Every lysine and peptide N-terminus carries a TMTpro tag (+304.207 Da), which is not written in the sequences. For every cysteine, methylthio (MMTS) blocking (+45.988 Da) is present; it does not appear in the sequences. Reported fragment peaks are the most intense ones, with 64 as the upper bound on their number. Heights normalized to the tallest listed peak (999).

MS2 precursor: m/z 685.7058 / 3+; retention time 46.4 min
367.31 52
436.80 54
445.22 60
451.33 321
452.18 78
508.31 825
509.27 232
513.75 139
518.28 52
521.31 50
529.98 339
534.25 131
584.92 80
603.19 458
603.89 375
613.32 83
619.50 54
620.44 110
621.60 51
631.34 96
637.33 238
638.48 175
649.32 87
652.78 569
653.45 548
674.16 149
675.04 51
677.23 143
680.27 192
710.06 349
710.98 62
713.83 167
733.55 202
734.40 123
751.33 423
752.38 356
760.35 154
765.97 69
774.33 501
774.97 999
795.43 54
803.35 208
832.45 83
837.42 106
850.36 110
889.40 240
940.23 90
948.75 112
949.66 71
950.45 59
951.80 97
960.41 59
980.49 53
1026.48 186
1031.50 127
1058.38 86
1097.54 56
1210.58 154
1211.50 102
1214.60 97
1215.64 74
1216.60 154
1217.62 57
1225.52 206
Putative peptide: HAVTDTEFVNEGK
Confidence: near certain
Modified residues: only the fixed ones; Molecular formula: C78[13C]14H145N19[15N]4O29; Error: +1.3 ppm; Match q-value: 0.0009; Protein: Very large A-kinase anchor protein (CRYBG3, Q68DQ2); Order not shown by the fragments: H1-E7
Identified fragments: 508.31 y2, 652.78 b9++, 774.33 b11++, 603.19 b8++, 751.33 y4, 710.06 b10++, 529.98 b7++, 451.33 y1, 637.33 y3, 509.27 y2 M+1, 803.35 b12++, 1210.58 y8-NH3, 850.36 y5, 1211.50 y8-NH3 M+1, 1058.38 b7, 832.45 y5-H2O, 452.18 y1 M+1, 980.49 y6-NH3

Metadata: The specimen is from Homo sapiens. Streptavidin pull-down of biotinylated proteins, on-bead LysC/trypsin digestion, TMTpro 16-plex labelling, high-pH reversed-phase fractionation into 5 fractions; nanoLC C18 on Orbitrap Fusion Lumos, SPS-MS3 reporter quantitation. Sample details: strain: neuroblastoma cell line expressing inducible ALK-BirA*; material: cells; extract: streptavidin pull-down of biotinylated proteins. The proteins were cleaved with trypsin. How were the spectra acquired? On Orbitrap Fusion Lumos, using CID. MS2 resolution: low (0.5 m/z tolerance).